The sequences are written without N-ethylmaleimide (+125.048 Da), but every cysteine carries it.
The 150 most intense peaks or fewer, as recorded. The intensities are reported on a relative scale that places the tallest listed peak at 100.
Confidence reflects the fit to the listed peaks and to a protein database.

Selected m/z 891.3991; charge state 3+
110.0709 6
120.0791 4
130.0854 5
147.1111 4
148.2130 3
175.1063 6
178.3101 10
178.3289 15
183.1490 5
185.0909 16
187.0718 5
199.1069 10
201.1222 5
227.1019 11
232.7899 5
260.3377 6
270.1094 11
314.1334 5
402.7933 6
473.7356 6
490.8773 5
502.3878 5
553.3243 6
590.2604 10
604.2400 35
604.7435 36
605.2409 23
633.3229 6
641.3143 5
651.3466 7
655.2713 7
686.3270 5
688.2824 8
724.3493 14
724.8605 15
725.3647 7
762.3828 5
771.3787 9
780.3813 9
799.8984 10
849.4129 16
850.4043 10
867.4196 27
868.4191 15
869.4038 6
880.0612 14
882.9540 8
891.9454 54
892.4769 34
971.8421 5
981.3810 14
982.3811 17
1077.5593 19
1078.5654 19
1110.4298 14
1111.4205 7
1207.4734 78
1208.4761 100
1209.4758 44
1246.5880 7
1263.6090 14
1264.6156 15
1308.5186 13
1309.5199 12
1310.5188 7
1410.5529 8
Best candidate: EVTLHAESPLGETTPECYSCGAK - 0.99
Precursor error: -1.0 ppm | Cleavages seen: 11 of 22 | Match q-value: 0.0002
Ion assignments:
1208.4761,y9 iso1
1207.4734,y9
1209.4758,y9 iso2
604.7435,y9^2 iso1
604.2400,y9^2
867.4196,b8
605.2409,y9^2 iso2
1077.5593,b10
1078.5654,b10 iso1
982.3811,y7 iso1
185.0909,internal SP
849.4129,b8-H2O
868.4191,b8 iso1
1264.6156,b12 iso1
724.3493,b14-H2O^2
1110.4298,y8
981.3810,y7
1263.6090,b12
1308.5186,y10
1309.5199,y10 iso1
227.1019,internal PE
590.2604,y5
199.1069,internal TP
780.3813,b7
1310.5188,y10 iso2
651.3466,b6
110.0709,imm. H
473.7356,b9-H2O^2
762.3828,b7-H2O
201.1222,a2
187.0718,internal GE
314.1334,internal ESP
130.0854,y1-NH3
147.1111,y1

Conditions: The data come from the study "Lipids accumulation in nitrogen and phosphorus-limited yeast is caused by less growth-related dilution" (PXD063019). The study's record names Yarrowia lipolytica and Rhodotorula toruloides. Conditions of this sample: strain: IFO0880; material: cells; method: label-free data-dependent acquisition, Orbitrap Fusion Lumos. The proteins had been digested by trypsin. How were the ions fragmented? By HCD.